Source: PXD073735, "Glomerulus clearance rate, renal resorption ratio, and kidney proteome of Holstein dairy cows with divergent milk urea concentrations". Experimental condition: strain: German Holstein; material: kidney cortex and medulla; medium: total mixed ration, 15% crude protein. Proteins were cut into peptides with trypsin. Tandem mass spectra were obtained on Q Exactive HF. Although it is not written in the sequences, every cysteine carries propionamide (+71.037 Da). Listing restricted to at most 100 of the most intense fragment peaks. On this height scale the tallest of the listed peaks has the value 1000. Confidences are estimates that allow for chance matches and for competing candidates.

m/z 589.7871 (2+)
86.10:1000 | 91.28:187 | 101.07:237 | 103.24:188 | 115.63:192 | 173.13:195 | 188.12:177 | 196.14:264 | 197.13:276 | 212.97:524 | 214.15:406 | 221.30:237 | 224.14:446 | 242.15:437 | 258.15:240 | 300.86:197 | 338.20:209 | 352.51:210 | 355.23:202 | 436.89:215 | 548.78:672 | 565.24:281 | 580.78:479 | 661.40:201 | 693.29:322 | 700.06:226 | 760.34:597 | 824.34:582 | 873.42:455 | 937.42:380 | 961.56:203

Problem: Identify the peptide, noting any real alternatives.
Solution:
1) QLIMQNEM[Oxidation]R [0.99]

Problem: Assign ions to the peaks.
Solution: [(86.10, "Imm-L/I"), (101.07, "a1+"), (214.15, "a2+"), (224.14, "b2-H2O+"), (242.15, "b2+"), (338.20, "b3-NH3+"), (355.23, "b3+"), (565.24, "y4+"), (580.78, "parent-H2O++"), (693.29, "y5+"), (760.34, "y6-CH4SO+"), (824.34, "y6+"), (873.42, "y7-CH4SO+"), (937.42, "y7+")]

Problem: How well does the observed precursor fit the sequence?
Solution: Against the calculated m/z of 589.7865, the error is +1.1 ppm.

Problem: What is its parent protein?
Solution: Plasminogen receptor with a C-terminal lysine (PLGRKT, F6Q722), residues 46 to 54.

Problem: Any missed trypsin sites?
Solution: It has none.

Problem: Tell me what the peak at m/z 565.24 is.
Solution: m/z 565.24 corresponds to y4+, i.e. the last 4 residues (NEMR), charge 1+.